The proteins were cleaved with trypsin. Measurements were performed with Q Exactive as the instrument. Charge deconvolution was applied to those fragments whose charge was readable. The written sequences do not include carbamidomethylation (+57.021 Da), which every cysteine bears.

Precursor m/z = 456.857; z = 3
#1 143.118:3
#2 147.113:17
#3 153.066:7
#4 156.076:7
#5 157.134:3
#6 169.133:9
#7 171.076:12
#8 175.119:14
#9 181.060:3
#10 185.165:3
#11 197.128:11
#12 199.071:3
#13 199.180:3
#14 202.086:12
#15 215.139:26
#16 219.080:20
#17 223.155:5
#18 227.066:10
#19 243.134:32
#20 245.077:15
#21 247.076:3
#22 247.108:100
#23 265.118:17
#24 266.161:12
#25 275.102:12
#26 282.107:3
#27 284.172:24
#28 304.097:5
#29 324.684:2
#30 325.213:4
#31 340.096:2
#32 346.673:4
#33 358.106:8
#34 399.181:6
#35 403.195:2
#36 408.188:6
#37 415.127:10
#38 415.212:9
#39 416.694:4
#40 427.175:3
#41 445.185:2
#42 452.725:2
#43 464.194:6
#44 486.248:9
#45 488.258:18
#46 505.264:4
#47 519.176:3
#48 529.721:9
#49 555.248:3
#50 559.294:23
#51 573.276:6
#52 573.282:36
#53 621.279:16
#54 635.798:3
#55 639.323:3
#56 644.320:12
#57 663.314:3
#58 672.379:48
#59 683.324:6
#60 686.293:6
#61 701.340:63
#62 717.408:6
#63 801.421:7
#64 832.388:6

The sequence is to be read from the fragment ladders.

The precursor's neutral mass is 1367.549 Da, given m/z 456.857 and charge 3+.

y series from the C-terminal end, starting value H2O + H+ (19.018):
y1 147.113: +128.095 = K
y2 284.172: +137.059 = H
y3 415.212: +131.040 = M
y4 486.248: +71.036 = A
y5 573.282: +87.034 = S
y6 644.320: +71.038 = A
y7 701.340: +57.020 = G
y8 832.388: +131.048 = M
Delta (MH+ - last y): 536.17 = a stretch that the mass alone does not identify

What the steps support is [gap 536.17]MGASAMHK; they leave the rest open.

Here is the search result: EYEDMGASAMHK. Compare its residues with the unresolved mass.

536.17 = EYED (calculated 536.175)
Its calculated mass is 1367.549 Da, and the precursor gives 1367.549.

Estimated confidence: secure
Identified fragments: 147.113 -> y1; 265.118 -> a2; 266.161 -> y2-18; 275.102 -> b2-18; 284.172 -> y2; 304.097 -> int DMG; 415.212 -> y3; 416.694 -> y8^2; 427.175 -> int SAMH; 486.248 -> y4; 519.176 -> b4-18; 529.721 -> y10-18^2; 573.282 -> y5; 644.320 -> y6; 683.324 -> y7-18; 701.340 -> y7; 832.388 -> y8